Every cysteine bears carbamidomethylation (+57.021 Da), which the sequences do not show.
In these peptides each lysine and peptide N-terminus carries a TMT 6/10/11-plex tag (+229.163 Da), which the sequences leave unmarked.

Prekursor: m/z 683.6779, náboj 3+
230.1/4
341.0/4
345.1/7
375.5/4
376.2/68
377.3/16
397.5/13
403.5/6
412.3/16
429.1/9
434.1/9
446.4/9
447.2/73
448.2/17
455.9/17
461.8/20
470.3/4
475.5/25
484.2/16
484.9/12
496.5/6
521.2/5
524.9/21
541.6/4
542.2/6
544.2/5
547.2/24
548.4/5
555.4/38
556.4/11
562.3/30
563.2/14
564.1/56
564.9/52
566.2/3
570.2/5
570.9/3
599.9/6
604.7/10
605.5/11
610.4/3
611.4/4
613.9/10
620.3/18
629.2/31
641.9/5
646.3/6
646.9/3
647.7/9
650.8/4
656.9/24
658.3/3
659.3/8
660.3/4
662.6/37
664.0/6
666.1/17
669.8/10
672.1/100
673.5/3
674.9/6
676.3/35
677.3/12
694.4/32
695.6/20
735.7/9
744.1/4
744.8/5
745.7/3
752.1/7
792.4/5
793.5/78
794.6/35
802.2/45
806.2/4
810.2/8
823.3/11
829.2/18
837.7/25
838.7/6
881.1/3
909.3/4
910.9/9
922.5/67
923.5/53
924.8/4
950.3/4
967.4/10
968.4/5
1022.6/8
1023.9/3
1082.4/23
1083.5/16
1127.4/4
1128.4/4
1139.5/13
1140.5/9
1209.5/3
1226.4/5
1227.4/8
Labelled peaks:
376.2: y1 +K
447.2: y2 +A
562.3: y3 +D
676.3: y4 +N
823.3: y5 +M(ox)
412.3: y5²⁺
455.9: y6²⁺ +S
967.4: y7 +G
484.2: y7²⁺
1127.4: y8 +C
564.1: y8²⁺
629.2: y9²⁺ +E
434.1: b2 +GF
547.2: b3 +L
694.4: b4 +F
793.5: b5 +V
922.5: b6 +E
1082.4: b7 +C
1139.5: b8 +G
570.2: b8²⁺
613.9: b9²⁺ +S
802.2: b12²⁺ +M(ox)ND
837.7: b13²⁺ +A
658.3: y4-H2O
659.3: y4-NH3
604.7: b9-H2O²⁺
377.3: y1 isotope
448.2: y2 isotope
563.2: y3 isotope
660.3: y4-NH3 isotope
677.3: y4 isotope
794.6: b5 isotope
968.4: y7 isotope
1083.5: b7 isotope
1140.5: b8 isotope
Candidates: {"GFLFVECGSM(ox)NDAK": "99%"}
Modified residues: oxidation on M10
Formula: C84[13C]8H143N19[15N]2O27S2
Calculated monoisotopic mass: 2048.0113 Da
Mass error: +0.3 ppm
Precursor neutral mass: 2048.012 Da

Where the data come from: The sample is from Saccharomyces cerevisiae. Sample details: run type: fraction series; method: TMT 2-plex, multinotch SPS-MS3, Orbitrap Fusion; fraction: super-fraction 12. The fragment scans are low resolution (about ±0.5 m/z).